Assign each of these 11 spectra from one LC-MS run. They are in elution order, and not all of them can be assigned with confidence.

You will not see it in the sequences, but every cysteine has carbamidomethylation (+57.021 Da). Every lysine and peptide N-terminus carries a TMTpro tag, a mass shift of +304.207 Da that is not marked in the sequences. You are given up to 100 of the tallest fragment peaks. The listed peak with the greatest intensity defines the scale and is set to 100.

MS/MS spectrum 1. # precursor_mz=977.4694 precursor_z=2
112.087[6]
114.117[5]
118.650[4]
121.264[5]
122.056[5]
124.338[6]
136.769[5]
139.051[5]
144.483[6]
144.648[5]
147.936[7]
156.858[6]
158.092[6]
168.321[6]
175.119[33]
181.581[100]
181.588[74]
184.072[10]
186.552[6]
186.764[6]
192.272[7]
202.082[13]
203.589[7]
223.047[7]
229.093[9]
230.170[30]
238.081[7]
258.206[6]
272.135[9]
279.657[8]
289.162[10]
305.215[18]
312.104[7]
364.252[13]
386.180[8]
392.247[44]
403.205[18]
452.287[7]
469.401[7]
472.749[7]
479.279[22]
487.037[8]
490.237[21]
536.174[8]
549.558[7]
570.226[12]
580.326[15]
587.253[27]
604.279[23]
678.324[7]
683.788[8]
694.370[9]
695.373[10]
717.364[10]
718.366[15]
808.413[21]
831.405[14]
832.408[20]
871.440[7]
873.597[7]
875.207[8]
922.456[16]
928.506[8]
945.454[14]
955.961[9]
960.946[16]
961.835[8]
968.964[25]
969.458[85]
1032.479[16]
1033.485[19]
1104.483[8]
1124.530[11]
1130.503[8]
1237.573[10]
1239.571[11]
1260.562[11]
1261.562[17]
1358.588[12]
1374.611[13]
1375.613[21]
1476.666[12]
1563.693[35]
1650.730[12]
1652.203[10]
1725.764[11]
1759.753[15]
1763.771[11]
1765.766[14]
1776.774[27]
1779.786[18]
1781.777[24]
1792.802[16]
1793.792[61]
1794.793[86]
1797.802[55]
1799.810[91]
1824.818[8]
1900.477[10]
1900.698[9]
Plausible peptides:
#1 SSTNNNSNNINSNNR - 99%
Error: +1.1 ppm
Protein's organism: Plasmodium falciparum
Neutral mass: 1952.924 Da
Fragment ions: 175.12 is y(1), 289.16 is y(2), 403.21 is y(3), 490.24 is y(4), 604.28 is y(5), 717.36 is y(6), 831.41 is y(7), 945.45 is y(8), 1032.48 is y(9), 1260.56 is y(11), 1374.61 is y(12), 392.25 is b(1), 479.28 is b(2), 580.33 is b(3), 694.37 is b(4), 808.41 is b(5), 922.46 is b(6), 1237.57 is b(9), 158.09 is y(1)-NH3, 272.14 is y(2)-NH3, 386.18 is y(3)-NH3, 587.25 is y(5)-NH3, 364.25 is a(1), 968.96 is parent-NH3++, 112.09 is imm(R-NH3), 305.22 is cleaved tag, 1033.49 is y(9) M+1, 1261.56 is y(11) M+1, 1375.61 is y(12) M+1

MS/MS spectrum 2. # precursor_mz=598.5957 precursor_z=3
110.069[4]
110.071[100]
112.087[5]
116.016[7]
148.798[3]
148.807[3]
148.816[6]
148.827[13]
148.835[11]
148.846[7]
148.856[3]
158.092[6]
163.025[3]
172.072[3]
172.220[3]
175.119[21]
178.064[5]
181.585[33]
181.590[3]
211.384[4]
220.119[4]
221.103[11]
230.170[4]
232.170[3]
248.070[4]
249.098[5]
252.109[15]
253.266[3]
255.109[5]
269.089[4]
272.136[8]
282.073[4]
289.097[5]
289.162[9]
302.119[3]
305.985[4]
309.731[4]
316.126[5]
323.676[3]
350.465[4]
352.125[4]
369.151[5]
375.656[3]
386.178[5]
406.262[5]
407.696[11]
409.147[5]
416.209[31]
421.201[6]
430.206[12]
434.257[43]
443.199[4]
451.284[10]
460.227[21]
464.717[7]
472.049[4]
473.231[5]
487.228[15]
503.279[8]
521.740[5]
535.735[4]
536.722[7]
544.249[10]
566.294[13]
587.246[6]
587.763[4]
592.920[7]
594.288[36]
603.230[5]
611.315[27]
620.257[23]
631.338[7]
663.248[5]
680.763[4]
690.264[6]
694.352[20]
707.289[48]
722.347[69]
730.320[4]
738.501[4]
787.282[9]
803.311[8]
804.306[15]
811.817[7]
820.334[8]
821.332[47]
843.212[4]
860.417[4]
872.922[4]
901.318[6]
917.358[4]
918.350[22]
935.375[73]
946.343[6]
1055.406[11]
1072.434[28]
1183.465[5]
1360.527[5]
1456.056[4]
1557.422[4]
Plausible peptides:
#1 ECQHNNSCGNNR - 99%
Error: -0.1 ppm
Protein's organism: Plasmodium falciparum
Neutral mass: 1792.765 Da
Fragment ions: 175.12 is y(1), 289.16 is y(2), 460.23 is y(4), 620.26 is y(5), 707.29 is y(6), 821.33 is y(7), 935.38 is y(8), 1072.43 is y(9), 536.72 is y(9)++, 1360.53 is y(11), 680.76 is y(11)++, 434.26 is b(1), 594.29 is b(2), 722.35 is b(3), 430.21 is b(4)++, 487.23 is b(5)++, 544.25 is b(6)++, 587.76 is b(7)++, 158.09 is y(1)-NH3, 272.14 is y(2)-NH3, 386.18 is y(3)-NH3, 443.20 is y(4)-NH3, 603.23 is y(5)-NH3, 302.12 is y(5)-NH3++, 690.26 is y(6)-NH3, 804.31 is y(7)-NH3, 917.36 is y(8)-H2O, 918.35 is y(8)-NH3, 1055.41 is y(9)-NH3, 1183.47 is y(10)-NH3, 421.20 is b(4)-H2O++, 535.74 is b(6)-NH3++, 406.26 is a(1), 566.29 is a(2), 694.35 is a(3), 592.92 is parent-NH3+++, 172.07 is GN internal, 248.07 is SC internal, 252.11 is HN internal, 289.10 is CQ internal, 316.13 is NNS internal, 110.07 is imm(H), 112.09 is imm(R-NH3)

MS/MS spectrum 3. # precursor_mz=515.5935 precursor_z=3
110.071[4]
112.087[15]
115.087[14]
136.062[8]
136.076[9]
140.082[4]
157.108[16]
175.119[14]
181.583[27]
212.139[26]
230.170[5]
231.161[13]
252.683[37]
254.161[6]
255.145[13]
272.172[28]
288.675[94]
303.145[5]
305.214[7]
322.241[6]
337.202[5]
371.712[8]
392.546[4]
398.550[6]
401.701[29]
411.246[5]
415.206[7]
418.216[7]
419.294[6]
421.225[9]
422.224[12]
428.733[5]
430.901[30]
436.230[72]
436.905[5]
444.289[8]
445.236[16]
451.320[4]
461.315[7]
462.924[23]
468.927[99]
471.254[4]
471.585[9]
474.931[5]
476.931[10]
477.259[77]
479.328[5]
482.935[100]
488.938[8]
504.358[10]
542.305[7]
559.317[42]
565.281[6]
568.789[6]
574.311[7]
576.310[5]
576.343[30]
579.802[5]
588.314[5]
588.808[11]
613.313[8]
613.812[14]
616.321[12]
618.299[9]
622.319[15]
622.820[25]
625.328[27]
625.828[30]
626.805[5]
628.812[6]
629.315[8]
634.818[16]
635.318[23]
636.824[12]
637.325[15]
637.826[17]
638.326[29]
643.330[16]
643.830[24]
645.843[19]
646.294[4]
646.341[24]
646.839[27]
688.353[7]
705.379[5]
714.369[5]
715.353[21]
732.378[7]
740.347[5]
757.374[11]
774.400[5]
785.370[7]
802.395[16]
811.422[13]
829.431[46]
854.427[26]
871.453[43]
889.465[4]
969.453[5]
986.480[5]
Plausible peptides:
#1 RDPS(+79.97)NYRPR - 99%
Error: +0.3 ppm
Protein's organism: Plasmodium falciparum
Neutral mass: 1543.759 Da
Fragment ions: 175.12 is y(1), 272.17 is y(2), 705.38 is y(5), 461.32 is b(1), 231.16 is b(1)++, 576.34 is b(2), 288.68 is b(2)++, 337.20 is b(3)++, 157.11 is y(1)-H2O, 254.16 is y(2)-H2O, 255.15 is y(2)-NH3, 411.25 is y(3)-NH3, 574.31 is y(4)-NH3, 688.35 is y(5)-NH3, 774.40 is y(6)-H3PO4, 871.45 is y(7)-H3PO4, 436.23 is y(7)-H3PO4++, 986.48 is y(8)-H3PO4, 559.32 is b(2)-NH3, 371.71 is b(4)-H3PO4++, 428.73 is b(5)-H3PO4++, 588.31 is b(7)-H3PO4++, 482.94 is parent-H3PO4+++, 112.09 is imm(R-NH3), 136.08 is imm(Y), 305.21 is cleaved tag

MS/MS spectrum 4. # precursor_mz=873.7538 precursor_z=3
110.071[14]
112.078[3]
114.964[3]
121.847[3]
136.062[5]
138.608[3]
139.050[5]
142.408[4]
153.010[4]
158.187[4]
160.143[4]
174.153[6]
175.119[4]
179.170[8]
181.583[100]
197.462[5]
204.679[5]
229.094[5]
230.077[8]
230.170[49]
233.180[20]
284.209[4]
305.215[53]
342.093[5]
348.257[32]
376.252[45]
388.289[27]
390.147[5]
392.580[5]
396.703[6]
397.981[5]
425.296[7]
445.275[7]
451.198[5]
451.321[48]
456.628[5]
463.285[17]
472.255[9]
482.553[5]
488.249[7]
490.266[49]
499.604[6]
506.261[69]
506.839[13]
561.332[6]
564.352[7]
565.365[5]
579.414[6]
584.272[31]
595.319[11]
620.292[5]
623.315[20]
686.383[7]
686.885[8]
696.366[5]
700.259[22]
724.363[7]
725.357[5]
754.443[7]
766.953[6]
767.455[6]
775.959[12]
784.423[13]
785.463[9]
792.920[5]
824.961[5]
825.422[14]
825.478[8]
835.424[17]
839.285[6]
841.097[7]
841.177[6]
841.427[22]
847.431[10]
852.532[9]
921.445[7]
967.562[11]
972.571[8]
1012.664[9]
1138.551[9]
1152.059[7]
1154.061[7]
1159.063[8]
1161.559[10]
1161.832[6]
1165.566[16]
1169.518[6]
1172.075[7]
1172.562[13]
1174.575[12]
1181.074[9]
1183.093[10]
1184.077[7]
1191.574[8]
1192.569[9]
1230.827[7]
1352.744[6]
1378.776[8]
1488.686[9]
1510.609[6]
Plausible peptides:
#1 ASCTS(+79.97)QNDEDDEKK - 95%
Error: +1.6 ppm
Protein's organism: Plasmodium falciparum
Neutral mass: 2618.240 Da
Fragment ions: 451.32 is y(1), 1012.66 is y(3), 506.84 is y(3)++, 564.35 is y(4)++, 686.38 is y(6)++, 376.25 is b(1), 463.29 is b(2), 623.32 is b(3), 724.36 is b(4), 445.28 is b(2)-H2O, 921.45 is b(6)-H3PO4, 348.26 is a(1), 595.32 is a(3), 696.37 is a(4), 841.10 is parent-H3PO4+++, 305.22 is cleaved tag, 686.89 is y(6)++ M+1

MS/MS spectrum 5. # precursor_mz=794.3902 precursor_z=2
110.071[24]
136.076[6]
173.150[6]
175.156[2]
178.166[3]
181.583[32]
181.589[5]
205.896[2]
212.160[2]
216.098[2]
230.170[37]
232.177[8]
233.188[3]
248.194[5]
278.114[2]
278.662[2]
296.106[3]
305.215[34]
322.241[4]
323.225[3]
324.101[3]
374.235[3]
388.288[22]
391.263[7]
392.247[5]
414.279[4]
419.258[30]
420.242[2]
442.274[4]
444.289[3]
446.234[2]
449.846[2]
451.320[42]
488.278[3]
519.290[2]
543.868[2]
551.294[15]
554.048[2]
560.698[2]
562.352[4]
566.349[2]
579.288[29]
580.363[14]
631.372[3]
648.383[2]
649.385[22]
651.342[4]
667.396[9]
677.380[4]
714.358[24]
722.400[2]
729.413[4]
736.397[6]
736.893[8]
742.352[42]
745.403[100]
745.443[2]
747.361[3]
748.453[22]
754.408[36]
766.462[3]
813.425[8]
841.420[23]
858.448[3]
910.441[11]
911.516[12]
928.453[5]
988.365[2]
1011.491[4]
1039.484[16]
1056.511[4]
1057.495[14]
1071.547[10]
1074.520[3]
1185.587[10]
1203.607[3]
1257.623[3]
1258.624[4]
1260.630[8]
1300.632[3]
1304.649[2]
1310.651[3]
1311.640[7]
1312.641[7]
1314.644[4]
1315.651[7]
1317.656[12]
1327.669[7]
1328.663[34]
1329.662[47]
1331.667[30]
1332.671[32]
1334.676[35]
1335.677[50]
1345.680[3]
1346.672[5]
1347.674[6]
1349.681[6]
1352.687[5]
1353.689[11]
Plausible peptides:
#1 NCYVS(+79.97)EK - 99%
Error: -0.2 ppm
Protein's organism: Plasmodium falciparum
Neutral mass: 1586.766 Da
Fragment ions: 451.32 is y(1), 580.36 is y(2), 747.36 is y(3), 419.26 is b(1), 579.29 is b(2), 742.35 is b(3), 841.42 is b(4), 562.35 is y(2)-H2O, 649.39 is y(3)-H3PO4, 748.45 is y(4)-H3PO4, 911.52 is y(5)-H3PO4, 1071.55 is y(6)-H3PO4, 910.44 is b(5)-H3PO4, 1039.48 is b(6)-H3PO4, 391.26 is a(1), 551.29 is a(2), 714.36 is a(3), 813.43 is a(4), 745.40 is parent-H3PO4++, 136.08 is imm(Y), 305.22 is cleaved tag

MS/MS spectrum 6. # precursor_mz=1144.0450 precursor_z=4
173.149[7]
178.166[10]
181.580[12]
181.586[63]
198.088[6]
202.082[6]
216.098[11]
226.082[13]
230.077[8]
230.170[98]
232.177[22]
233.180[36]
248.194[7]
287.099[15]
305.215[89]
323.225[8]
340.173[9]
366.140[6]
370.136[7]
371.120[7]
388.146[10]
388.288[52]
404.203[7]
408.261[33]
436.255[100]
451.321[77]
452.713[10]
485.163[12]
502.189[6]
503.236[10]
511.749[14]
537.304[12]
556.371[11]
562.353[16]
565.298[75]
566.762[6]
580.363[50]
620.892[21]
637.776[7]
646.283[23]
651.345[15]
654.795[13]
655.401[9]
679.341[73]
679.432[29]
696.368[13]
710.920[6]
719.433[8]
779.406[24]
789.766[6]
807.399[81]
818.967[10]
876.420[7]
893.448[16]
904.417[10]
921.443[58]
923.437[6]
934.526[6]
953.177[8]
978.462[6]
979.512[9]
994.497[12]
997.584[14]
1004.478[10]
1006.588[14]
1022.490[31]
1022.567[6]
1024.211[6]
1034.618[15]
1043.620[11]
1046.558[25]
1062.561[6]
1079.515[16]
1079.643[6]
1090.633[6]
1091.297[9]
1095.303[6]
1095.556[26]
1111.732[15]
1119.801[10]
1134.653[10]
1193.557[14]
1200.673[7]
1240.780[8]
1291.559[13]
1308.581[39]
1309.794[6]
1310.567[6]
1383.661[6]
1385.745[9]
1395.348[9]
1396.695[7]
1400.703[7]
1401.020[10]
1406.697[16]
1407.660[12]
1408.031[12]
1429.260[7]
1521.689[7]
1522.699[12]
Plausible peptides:
#1 MENQNTGNDVNSGNS(+79.97)ENAEKSEQS(+79.97)EKVEK - 50%
#2 MENQNTGNDVNS(+79.97)GNSENAEKSEQS(+79.97)EKVEK - 40%
The site of the modification is ambiguous.
Protein's organism: Plasmodium falciparum
Neutral mass: 4572.151 Da
Fragment ions, assuming the first: 451.32 is y(1), 580.36 is y(2), 679.43 is y(3), 1111.73 is y(4), 556.37 is y(4)++, 1240.78 is y(5), 620.89 is y(5)++, 436.26 is b(1), 565.30 is b(2), 679.34 is b(3), 807.40 is b(4), 921.44 is b(5), 1022.49 is b(6), 1079.52 is b(7), 1193.56 is b(8), 1308.58 is b(9), 1407.66 is b(10), 1521.69 is b(11), 562.35 is y(2)-H2O, 1309.79 is y(6)-H3PO4, 655.40 is y(6)-H3PO4++, 719.43 is y(7)-H3PO4++, 1043.62 is y(10)-H3PO4++, 1200.67 is y(13)-H3PO4++, 904.42 is b(5)-NH3, 1004.48 is b(6)-H2O, 1291.56 is b(9)-NH3, 408.26 is a(1), 537.30 is a(2), 651.35 is a(3), 779.41 is a(4), 893.45 is a(5), 994.50 is a(6), 198.09 is NT-H2O internal, 202.08 is NS internal, 216.10 is NT internal, 230.08 is ND internal, 287.10 is GND internal, 388.15 is TGND internal, 305.22 is cleaved tag, 1522.70 is b(11) M+1

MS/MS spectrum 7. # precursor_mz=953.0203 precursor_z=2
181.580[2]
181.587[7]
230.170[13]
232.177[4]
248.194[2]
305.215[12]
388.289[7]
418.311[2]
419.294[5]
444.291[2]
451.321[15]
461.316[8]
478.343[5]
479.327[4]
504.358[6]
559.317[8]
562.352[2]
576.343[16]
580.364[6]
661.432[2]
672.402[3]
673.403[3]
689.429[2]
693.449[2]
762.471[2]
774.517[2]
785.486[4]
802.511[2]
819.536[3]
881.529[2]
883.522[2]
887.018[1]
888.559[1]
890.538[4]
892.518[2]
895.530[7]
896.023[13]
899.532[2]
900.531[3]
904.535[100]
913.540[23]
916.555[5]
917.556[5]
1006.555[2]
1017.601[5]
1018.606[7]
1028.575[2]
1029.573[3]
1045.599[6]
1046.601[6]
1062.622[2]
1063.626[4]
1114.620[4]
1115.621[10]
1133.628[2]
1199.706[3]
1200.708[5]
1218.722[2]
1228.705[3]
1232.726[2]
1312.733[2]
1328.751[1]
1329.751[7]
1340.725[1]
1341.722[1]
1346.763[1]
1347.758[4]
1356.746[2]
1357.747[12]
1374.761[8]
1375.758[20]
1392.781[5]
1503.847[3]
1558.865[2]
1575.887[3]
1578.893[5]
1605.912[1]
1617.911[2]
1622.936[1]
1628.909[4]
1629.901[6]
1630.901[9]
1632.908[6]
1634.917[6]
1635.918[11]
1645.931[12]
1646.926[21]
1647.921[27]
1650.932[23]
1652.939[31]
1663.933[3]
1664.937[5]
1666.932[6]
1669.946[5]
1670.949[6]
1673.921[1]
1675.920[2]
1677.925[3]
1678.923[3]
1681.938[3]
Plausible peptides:
#1 RDIINES(+79.97)IEK - 90%
Error: -0.3 ppm
Protein's organism: Plasmodium falciparum
Neutral mass: 1904.026 Da
Fragment ions: 451.32 is y(1), 580.36 is y(2), 693.45 is y(3), 461.32 is b(1), 576.34 is b(2), 689.43 is b(3), 802.51 is b(4), 916.56 is b(5), 1045.60 is b(6), 562.35 is y(2)-H2O, 762.47 is y(4)-H3PO4, 1346.76 is y(9)-H3PO4, 559.32 is b(2)-NH3, 672.40 is b(3)-NH3, 785.49 is b(4)-NH3, 899.53 is b(5)-NH3, 1028.58 is b(6)-NH3, 1114.62 is b(7)-H3PO4, 1356.75 is b(9)-H3PO4, 661.43 is a(3), 774.52 is a(4), 888.56 is a(5), 1017.60 is a(6), 305.22 is cleaved tag, 917.56 is b(5) M+1, 1046.60 is b(6) M+1

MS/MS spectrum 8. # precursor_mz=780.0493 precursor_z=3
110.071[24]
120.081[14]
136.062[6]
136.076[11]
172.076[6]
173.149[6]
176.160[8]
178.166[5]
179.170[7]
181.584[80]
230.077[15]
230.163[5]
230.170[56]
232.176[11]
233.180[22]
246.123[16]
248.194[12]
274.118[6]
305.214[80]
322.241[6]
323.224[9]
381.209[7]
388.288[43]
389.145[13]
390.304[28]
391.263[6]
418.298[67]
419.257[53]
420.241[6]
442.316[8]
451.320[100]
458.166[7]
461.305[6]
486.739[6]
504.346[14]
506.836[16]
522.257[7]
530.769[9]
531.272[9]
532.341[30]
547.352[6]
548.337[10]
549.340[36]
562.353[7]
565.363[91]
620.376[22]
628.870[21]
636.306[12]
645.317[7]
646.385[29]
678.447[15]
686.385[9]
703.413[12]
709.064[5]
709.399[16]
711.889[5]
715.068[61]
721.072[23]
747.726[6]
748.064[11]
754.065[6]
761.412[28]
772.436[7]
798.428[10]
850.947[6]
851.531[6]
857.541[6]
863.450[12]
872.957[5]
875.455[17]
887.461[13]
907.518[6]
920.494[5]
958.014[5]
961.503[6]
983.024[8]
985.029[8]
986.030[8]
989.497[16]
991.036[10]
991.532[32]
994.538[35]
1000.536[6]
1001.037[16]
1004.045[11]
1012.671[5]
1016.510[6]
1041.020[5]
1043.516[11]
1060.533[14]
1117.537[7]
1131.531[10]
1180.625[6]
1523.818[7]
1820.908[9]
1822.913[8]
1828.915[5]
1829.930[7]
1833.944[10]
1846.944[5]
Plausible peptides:
#1 NINDNNAGS(+79.97)FDNLNK - 99%
Error: +0.6 ppm
Protein's organism: Plasmodium falciparum
Neutral mass: 2337.126 Da
Fragment ions: 451.32 is y(1), 565.36 is y(2), 678.45 is y(3), 907.52 is y(5), 419.26 is b(1), 532.34 is b(2), 646.39 is b(3), 761.41 is b(4), 875.46 is b(5), 989.50 is b(6), 1060.53 is b(7), 547.35 is y(2)-H2O, 548.34 is y(2)-NH3, 1180.63 is y(8)-H3PO4, 1043.52 is b(7)-NH3, 391.26 is a(1), 504.35 is a(2), 961.50 is a(6), 458.17 is NDNN internal, 120.08 is imm(F), 305.21 is cleaved tag

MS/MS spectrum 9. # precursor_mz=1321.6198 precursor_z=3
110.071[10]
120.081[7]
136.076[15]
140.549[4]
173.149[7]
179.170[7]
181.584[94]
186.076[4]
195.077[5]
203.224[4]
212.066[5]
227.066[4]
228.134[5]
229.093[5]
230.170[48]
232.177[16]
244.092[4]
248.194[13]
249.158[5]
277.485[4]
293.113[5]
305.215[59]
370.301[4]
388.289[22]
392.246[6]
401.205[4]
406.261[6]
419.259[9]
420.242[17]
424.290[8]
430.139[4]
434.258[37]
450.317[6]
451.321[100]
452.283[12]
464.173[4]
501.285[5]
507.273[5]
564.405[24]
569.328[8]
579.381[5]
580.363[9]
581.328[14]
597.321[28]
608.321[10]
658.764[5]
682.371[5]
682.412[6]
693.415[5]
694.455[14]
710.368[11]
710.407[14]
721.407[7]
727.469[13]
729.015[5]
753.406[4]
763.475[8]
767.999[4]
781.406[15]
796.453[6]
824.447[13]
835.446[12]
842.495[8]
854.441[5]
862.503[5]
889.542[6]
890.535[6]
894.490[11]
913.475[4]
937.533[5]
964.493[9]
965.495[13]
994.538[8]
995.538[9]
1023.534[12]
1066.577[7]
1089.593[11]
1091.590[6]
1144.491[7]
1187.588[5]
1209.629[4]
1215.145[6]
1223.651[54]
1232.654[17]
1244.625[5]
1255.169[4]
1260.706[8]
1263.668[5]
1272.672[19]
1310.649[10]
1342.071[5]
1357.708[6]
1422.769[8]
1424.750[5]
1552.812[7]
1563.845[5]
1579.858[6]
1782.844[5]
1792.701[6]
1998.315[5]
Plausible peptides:
#1 EYINLEEDVS(+79.97)KSDEYNNCDDDYIK - 35%
#2 EYINLEEDVSKS(+79.97)DEYNNCDDDYIK - 30%
#3 EYINLEEDVSKSDEY(+79.97)NNCDDDYIK - 25%
The site of the modification is ambiguous.
Protein's organism: Plasmodium falciparum
Neutral mass: 3961.838 Da
Fragment ions, assuming the first: 451.32 is y(1), 564.41 is y(2), 727.47 is y(3), 842.50 is y(4), 434.26 is b(1), 597.32 is b(2), 710.41 is b(3), 824.45 is b(4), 937.53 is b(5), 1066.58 is b(6), 1310.65 is b(8), 406.26 is a(1), 569.33 is a(2), 682.41 is a(3), 796.45 is a(4), 136.08 is imm(Y), 305.22 is cleaved tag

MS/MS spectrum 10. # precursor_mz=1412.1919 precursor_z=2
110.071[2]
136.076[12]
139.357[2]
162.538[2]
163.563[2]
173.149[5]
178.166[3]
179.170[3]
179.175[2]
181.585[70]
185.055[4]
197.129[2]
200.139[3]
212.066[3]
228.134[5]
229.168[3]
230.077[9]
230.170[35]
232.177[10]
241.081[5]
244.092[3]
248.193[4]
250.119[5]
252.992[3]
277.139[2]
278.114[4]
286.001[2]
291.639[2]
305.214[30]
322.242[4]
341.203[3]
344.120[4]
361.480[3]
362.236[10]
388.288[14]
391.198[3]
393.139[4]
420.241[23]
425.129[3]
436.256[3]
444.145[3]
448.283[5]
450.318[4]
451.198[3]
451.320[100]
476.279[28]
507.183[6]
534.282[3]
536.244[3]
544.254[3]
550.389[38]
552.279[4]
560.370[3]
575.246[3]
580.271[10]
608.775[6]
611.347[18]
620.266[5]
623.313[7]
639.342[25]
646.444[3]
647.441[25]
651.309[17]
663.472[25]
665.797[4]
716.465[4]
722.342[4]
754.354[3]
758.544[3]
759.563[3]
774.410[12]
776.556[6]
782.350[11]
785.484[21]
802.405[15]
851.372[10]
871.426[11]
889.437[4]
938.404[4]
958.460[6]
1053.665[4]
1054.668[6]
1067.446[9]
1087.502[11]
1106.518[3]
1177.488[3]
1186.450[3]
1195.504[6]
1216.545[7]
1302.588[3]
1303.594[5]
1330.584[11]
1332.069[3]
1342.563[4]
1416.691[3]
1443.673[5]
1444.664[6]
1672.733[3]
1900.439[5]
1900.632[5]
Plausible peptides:
#1 GNYYSS(+79.97)EENINDNYIIVK - 95%
#2 GNYYS(+79.97)SEENINDNYIIVK - 5%
The site of the modification is ambiguous.
Error: +1.1 ppm
Protein's organism: Plasmodium falciparum
Neutral mass: 2822.369 Da
Fragment ions, assuming the first: 451.32 is y(1), 550.39 is y(2), 663.47 is y(3), 776.56 is y(4), 1053.67 is y(6), 362.24 is b(1), 476.28 is b(2), 639.34 is b(3), 802.41 is b(4), 889.44 is b(5), 646.44 is y(3)-NH3, 758.54 is y(4)-H2O, 871.43 is b(5)-H2O, 958.46 is b(6)-H3PO4, 1087.50 is b(7)-H3PO4, 1216.55 is b(8)-H3PO4, 1330.58 is b(9)-H3PO4, 1443.67 is b(10)-H3PO4, 1672.73 is b(12)-H3PO4, 448.28 is a(2), 611.35 is a(3), 774.41 is a(4), 344.12 is NDN internal, 391.20 is NYI internal, 393.14 is DNY internal, 507.18 is NDNY internal, 136.08 is imm(Y), 305.21 is cleaved tag

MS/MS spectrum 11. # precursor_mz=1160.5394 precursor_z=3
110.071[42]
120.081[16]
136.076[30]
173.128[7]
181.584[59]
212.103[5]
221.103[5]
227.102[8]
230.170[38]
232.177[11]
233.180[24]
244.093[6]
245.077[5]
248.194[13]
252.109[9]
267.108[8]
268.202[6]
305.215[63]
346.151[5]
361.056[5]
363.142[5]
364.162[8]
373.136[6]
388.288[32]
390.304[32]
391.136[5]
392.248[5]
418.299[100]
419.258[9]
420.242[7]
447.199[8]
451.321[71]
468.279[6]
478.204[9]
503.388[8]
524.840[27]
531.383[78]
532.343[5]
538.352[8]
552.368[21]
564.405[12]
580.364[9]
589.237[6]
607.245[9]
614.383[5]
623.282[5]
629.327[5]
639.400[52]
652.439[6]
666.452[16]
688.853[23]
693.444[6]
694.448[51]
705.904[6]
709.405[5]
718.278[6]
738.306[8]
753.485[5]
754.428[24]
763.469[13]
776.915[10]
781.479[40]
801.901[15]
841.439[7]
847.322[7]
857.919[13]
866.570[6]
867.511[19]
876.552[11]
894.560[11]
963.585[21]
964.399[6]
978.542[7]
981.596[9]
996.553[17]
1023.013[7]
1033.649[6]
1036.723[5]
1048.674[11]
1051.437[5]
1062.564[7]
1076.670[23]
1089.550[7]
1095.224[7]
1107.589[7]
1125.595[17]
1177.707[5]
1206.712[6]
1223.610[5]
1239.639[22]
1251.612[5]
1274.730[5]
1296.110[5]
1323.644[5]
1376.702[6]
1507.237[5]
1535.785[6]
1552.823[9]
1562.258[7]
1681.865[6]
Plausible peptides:
#1 LLYSIS(+79.97)LES(+79.97)YDEPEHNEELDSKT - 50%
#2 LLYSISLES(+79.97)Y(+79.97)DEPEHNEELDSKT - 35%
#3 LLYSIS(+79.97)LESY(+79.97)DEPEHNEELDSKT - 10%
The site of the modification is ambiguous.
Protein's organism: Plasmodium falciparum
Neutral mass: 3478.596 Da
Fragment ions, assuming the first: 552.37 is y(2), 639.40 is y(3), 754.43 is y(4), 867.51 is y(5), 996.55 is y(6), 1125.60 is y(7), 1239.64 is y(8), 1376.70 is y(9), 688.85 is y(9)++, 801.90 is y(11)++, 418.30 is b(1), 531.38 is b(2), 694.45 is b(3), 781.48 is b(4), 894.56 is b(5), 978.54 is y(6)-H2O, 1107.59 is y(7)-H2O, 763.47 is b(4)-H2O, 876.55 is b(5)-H2O, 963.59 is b(6)-H3PO4, 1076.67 is b(7)-H3PO4, 1535.79 is b(10)-H3PO4, 390.30 is a(1), 503.39 is a(2), 666.45 is a(3), 753.49 is a(4), 866.57 is a(5), 227.10 is EP internal, 244.09 is NE internal, 245.08 is DE internal, 252.11 is HN internal, 267.11 is EH internal, 346.15 is PEH-H2O internal, 364.16 is PEH internal, 373.14 is NEE internal, 478.20 is PEHN internal, 607.25 is PEHNE internal, 110.07 is imm(H), 136.08 is imm(Y), 305.22 is cleaved tag

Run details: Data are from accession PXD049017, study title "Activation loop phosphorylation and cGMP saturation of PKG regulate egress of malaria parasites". The sample is from Plasmodium falciparum 3D7. Recorded for this sample: strain: 3D7; material: schizonts; treatment: compound 2 for 2 h then washout for 15 min; extract: phosphopeptides (SMOAC TiO2 and Fe-NTA), high pH reversed-phase fraction; tmt mix: PKG-GFP control, pkg T695A and pkg T695E lines (rapamycin treated), 3 biological x 2 technical replicates; fraction: 4. The digest was prepared with trypsin. The peptide ions were fragmented by HCD; the mass spectrometer was Orbitrap Eclipse.